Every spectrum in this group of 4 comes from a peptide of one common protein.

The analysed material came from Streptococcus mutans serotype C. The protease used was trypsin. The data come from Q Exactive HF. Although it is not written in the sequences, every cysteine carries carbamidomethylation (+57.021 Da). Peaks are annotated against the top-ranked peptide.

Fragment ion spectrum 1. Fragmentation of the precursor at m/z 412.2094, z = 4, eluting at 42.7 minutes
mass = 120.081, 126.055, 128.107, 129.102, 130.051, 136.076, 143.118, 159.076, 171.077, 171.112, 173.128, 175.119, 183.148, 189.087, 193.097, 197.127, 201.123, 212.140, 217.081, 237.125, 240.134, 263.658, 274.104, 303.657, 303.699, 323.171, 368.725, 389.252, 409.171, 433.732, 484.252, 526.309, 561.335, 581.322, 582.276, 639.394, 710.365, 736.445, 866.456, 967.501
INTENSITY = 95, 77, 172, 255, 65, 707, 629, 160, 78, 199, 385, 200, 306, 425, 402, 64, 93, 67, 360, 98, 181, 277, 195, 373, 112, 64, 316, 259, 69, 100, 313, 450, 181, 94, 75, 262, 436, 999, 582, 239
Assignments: {"136.076": "imm. Y", "159.076": "internal-GT", "173.128": "internal-TV-28", "175.119": "y1", "189.087": "a2", "197.127": "internal-VP", "201.123": "internal-TV", "217.081": "b2", "263.658": "y4^2", "274.104": "b3", "368.725": "y6^2", "389.252": "y3", "526.309": "y4", "639.394": "y5", "736.445": "y6"}
Candidate sequences:
- SEGYSEGTVPLHTLR, probability 0.99
Probably co-isolated: AVVTGVEMFRK (3+, m/z 412.90): b2 171.112, y4 581.322, y5 710.365, y7 866.456, y8 967.501

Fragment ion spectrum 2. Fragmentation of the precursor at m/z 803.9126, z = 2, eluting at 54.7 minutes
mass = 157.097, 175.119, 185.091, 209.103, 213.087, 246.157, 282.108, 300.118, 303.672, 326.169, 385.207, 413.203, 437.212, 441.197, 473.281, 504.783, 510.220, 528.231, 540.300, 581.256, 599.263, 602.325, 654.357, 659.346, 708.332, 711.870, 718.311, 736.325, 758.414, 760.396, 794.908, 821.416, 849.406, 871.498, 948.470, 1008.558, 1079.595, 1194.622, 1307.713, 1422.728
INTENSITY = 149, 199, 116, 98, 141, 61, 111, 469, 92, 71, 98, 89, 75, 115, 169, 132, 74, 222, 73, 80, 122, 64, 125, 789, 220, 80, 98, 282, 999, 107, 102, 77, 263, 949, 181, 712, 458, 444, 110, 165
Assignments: {"157.097": "a2", "175.119": "y1", "185.091": "b2", "209.103": "internal-AH", "213.087": "internal-PD", "246.157": "y2", "282.108": "b3-18", "300.118": "b3", "326.169": "internal-PDL", "385.207": "a4", "413.203": "b4", "437.212": "internal-LDAH", "441.197": "internal-PDLD", "473.281": "y4", "504.783": "y9^2", "510.220": "b5-18", "528.231": "b5", "540.300": "y10^2", "581.256": "b6-18", "599.263": "b6", "602.325": "y5", "654.357": "y12^2", "659.346": "y6", "708.332": "a7", "711.870": "y13^2", "718.311": "b7-18", "736.325": "b7", "758.414": "y7", "760.396": "y14^2", "794.908": "p-18^2", "821.416": "a8", "849.406": "b8", "871.498": "y8", "948.470": "b9", "1008.558": "y9", "1079.595": "y10", "1194.622": "y11", "1307.713": "y12", "1422.728": "y13"}
Candidate sequences:
- SPDLDAHLVGENIAR, probability 0.99

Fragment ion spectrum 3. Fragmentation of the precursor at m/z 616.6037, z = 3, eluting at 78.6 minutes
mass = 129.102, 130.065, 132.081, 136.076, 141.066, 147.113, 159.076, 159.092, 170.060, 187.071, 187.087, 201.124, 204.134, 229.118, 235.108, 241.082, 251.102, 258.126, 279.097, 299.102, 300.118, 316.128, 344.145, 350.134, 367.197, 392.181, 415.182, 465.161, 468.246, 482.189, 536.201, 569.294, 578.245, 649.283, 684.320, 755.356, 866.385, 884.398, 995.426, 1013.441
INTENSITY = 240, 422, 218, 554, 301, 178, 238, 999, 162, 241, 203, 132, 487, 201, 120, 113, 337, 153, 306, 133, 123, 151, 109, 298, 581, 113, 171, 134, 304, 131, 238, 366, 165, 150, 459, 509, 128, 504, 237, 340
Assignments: {"129.102": "y1-18", "136.076": "imm. Y", "147.113": "y1", "159.076": "a2", "159.092": "imm. W", "187.071": "b2", "201.124": "internal-DI-28", "204.134": "y2", "229.118": "internal-DI", "235.108": "internal-YA", "251.102": "internal-DY-28", "258.126": "internal-AW", "279.097": "internal-DY", "316.128": "internal-WE", "344.145": "internal-DID", "350.134": "internal-DYA", "367.197": "y3", "392.181": "internal-IDY", "415.182": "b4", "468.246": "y4", "569.294": "y5", "578.245": "b5", "649.283": "b6", "684.320": "y6", "755.356": "y7", "866.385": "y8-18", "884.398": "y8", "995.426": "y9-18", "1013.441": "y9"}
Candidate sequences:
- ADIDYAWEEADTTYGK, probability 0.99

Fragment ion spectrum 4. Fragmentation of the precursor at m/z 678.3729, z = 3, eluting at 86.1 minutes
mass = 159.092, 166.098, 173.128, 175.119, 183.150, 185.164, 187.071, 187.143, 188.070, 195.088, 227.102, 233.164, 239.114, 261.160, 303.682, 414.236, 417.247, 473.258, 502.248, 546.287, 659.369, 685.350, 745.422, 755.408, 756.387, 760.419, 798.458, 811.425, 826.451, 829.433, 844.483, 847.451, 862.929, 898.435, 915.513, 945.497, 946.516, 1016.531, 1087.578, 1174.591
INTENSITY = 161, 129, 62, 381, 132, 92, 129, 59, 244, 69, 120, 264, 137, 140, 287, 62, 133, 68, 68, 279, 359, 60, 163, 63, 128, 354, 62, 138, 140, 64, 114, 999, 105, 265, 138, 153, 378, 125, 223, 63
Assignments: {"175.119": "y1", "187.071": "internal-AD", "233.164": "a2", "261.160": "b2", "417.247": "y3", "473.258": "b8^2", "546.287": "y4", "659.369": "y5", "760.419": "y6", "829.433": "y7-18", "847.451": "y7", "945.497": "b8", "946.516": "y8", "1016.531": "b9", "1087.578": "b10"}
Candidate sequences:
- FIQKELADAAVSTIEIER, probability 0.90

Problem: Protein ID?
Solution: Small ribosomal subunit protein uS3 (rpsC, P59186).

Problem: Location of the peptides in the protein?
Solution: FIQKELADAAVSTIEIER (41-58), SPDLDAHLVGENIAR (107-121), SEGYSEGTVPLHTLR (164-178), ADIDYAWEEADTTYGK (179-194).

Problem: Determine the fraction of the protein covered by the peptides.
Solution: Coverage = 64/217 residues = 29%.